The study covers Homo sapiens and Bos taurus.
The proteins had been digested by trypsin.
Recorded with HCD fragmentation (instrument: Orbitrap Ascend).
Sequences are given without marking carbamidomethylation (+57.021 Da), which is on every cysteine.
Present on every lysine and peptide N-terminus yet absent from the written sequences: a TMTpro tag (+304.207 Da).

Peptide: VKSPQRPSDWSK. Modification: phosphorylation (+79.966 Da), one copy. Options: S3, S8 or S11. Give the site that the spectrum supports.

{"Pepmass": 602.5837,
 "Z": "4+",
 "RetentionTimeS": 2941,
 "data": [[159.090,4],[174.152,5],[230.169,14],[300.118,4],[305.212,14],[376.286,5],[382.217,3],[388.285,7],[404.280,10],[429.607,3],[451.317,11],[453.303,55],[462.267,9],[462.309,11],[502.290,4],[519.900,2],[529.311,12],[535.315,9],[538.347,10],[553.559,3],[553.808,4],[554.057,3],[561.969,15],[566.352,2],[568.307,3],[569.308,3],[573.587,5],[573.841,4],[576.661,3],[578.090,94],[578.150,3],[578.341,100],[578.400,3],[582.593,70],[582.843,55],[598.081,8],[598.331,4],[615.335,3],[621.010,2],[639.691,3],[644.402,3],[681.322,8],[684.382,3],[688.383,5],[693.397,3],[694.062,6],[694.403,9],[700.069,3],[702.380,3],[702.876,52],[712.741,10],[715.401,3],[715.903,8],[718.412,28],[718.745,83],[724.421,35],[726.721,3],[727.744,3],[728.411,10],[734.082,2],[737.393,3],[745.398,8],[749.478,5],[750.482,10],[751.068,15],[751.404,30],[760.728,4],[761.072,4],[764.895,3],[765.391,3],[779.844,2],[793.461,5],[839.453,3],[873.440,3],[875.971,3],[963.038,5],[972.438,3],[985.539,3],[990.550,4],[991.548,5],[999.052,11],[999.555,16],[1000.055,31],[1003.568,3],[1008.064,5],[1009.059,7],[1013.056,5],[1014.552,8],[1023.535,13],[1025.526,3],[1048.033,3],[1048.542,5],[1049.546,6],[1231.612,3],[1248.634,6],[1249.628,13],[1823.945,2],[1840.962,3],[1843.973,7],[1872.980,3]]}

It sits on S3: VKS[Phospho]PQRPSDWSK. b6^3 at 462.267, y9^2 at 702.876 and y6 at 1023.535 can be matched with the modification on S3, but not with it on S8. The assignment to S3 agrees with b9^3 at 561.969, y9^2 at 702.876 and y3 at 724.421, while the assignment to S11 does not.

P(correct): 0.99
Assigned peaks: p-H3PO4^4+i at 578.341 | p-H3PO4^4 at 578.090 | b3-H3PO4^2 at 453.303 | y9^2 at 702.876 | y3 at 724.421 | b9^3 at 561.969 | intact tag at 305.212 | y6 at 1023.535 | y1 at 451.317 | b1 at 404.280 | y2 at 538.347 | b6^3 at 462.267 | int(PQRPSD) at 681.322 | p-H2O^4 at 598.081 | b9-H3PO4^2 at 793.461 | a1 at 376.286 | b3^2 at 502.290 | immonium W at 159.090 | int(PSD) at 300.118 | p-NH3^4 at 598.331 | b6-NH3^2 at 684.382 | b3 at 1003.568 | int(PQR) at 382.217 | y4 at 839.453 | y10-H3PO4^2 at 737.393